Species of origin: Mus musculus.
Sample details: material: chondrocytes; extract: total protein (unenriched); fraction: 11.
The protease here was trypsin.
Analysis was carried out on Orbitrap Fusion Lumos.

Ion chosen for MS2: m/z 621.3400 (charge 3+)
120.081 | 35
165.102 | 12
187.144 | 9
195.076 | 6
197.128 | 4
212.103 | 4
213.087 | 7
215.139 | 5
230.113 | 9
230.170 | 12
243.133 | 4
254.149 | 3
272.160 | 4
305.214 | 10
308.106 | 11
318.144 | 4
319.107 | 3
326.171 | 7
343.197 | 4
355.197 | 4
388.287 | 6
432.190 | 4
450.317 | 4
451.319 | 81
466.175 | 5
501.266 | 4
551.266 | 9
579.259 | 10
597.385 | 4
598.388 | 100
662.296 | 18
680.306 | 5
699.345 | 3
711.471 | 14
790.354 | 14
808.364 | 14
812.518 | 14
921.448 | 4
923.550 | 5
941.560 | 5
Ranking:
1. FC[Carbamidomethyl]TGLTQIETLFK[TMTpro], almost certain, 99%
Molecular formula: C79[13C]7H137N17[15N]2O24S
Matched intensity: 85%
Bonds covered: 10 of 12
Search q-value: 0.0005
Order taken from the database: F1-C2, T3-G4
Fragment matches: 451.319 -> y1, 598.388 -> y2, 711.471 -> y3, 812.518 -> y4, 941.560 -> y5, 308.106 -> b2, 466.175 -> b4, 579.259 -> b5, 680.306 -> b6, 808.364 -> b7, 921.448 -> b8, 923.550 -> y5-18, 662.296 -> b6-18, 790.354 -> b7-18, 551.266 -> a5, 187.144 -> int(LT-28), 197.128 -> int(LT-18), 212.103 -> int(TQ-18), 215.139 -> int(LT), 230.113 -> int(TQ), 243.133 -> int(IE), 254.149 -> int(TGL-18), 272.160 -> int(TGL), 319.107 -> int(C[Carbamidomethyl]TG), 343.197 -> int(LTQ), 432.190 -> int(C[Carbamidomethyl]TGL), 120.081 -> immonium F, 305.214 -> intact tag